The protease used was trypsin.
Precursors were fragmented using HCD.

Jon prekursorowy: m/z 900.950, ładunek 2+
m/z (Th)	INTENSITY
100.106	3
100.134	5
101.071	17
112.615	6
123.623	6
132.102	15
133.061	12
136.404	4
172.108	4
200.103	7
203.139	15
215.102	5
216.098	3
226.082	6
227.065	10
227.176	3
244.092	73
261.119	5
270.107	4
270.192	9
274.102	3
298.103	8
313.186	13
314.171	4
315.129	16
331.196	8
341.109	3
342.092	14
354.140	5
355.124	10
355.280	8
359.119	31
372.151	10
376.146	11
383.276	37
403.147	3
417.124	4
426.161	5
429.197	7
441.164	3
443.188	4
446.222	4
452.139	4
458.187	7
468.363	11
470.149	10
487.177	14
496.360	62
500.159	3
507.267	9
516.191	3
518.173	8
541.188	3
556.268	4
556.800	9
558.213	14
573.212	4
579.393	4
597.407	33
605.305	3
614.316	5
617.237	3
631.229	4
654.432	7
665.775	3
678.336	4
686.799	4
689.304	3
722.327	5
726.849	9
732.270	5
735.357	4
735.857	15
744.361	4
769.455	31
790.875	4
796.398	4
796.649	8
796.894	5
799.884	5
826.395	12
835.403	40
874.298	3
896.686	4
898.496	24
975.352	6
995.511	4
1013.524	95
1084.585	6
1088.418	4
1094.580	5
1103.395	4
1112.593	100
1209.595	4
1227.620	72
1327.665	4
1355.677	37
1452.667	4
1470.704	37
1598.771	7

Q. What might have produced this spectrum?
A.
  RIIITGDEDVDQDQAL	99%

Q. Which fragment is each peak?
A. 132.102: y1; 203.139: y2; 331.196: y3; 446.222: y4; 689.304: y6; 270.192: b2; 383.276: b3; 496.360: b4; 597.407: b5; 654.432: b6; 769.455: b7; 898.496: b8; 1013.524: b9; 507.267: b9 2+; 1112.593: b10; 556.800: b10 2+; 1227.620: b11; 614.316: b11 2+; 1355.677: b12; 678.336: b12 2+; 1470.704: b13; 735.857: b13 2+; 1598.771: b14; 799.884: b14 2+; 835.403: b15 2+; 313.186: y3-H2O; 314.171: y3-NH3; 429.197: y4-NH3; 556.268: y5-H2O; 579.393: b5-H2O; 995.511: b9-H2O; 1094.580: b10-H2O; 605.305: b11-H2O 2+; 726.849: b13-H2O 2+; 790.875: b14-H2O 2+; 826.395: b15-H2O 2+; 355.280: a3; 468.363: a4; 172.108: internal-QA-CO; 200.103: internal-QA; 215.102: internal-DV; 216.098: internal-DQ-CO; 227.176: internal-II; 244.092: internal-DQ; 274.102: internal-TGD; 315.129: internal-DQA; 359.119: internal-DQD; 372.151: internal-QDQ; 403.147: internal-TGDE; 417.124: internal-GDED; 443.188: internal-QDQA; 458.187: internal-DVDQ; 487.177: internal-DQDQ; 101.071: Imm-Q